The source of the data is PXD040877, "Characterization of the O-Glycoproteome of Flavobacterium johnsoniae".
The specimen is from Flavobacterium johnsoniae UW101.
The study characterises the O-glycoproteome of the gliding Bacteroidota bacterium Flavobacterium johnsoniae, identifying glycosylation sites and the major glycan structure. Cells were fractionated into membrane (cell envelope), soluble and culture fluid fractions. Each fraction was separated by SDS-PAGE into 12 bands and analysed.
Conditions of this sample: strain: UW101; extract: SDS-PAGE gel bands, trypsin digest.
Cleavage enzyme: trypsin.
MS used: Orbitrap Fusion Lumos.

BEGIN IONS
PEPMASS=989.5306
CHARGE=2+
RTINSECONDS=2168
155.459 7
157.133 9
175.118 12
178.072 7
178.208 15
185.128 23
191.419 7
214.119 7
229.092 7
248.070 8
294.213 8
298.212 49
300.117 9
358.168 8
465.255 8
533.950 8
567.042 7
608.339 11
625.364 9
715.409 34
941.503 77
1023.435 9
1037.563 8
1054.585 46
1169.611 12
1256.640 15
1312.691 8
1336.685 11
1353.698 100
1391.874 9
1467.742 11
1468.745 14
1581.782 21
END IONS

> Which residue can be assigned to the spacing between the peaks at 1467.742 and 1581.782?
A residue mass of 114.043, that of asparagine (N), matches the observed gap of 114.040.

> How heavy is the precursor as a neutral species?
M = (m/z − 1.00728) × 2 = 1977.047 Da.

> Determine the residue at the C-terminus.
R = arginine.

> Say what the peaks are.
y1+ +R = 175.118, y6+ = 715.409, y8+ +PE = 941.503, y9+ +L = 1054.585, y10+ +D = 1169.611, y11+ +S = 1256.640, y12+ +P = 1353.698, y13+ +N = 1467.742, y14+ +N = 1581.782, b2+ +AL = 185.128, b3+ +I = 298.212, b6+ +VNN = 625.364, b10+ = 1037.563, b6-NH3+ = 608.339, a2+ = 157.133, int VN = 214.119, int NN = 229.092, int PSD = 300.117, y13+ isotope = 1468.745

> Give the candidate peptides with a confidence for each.
ALIVNNPSDLPEPSKLDR (99%)

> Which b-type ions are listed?
b2, b3, b6 and b10.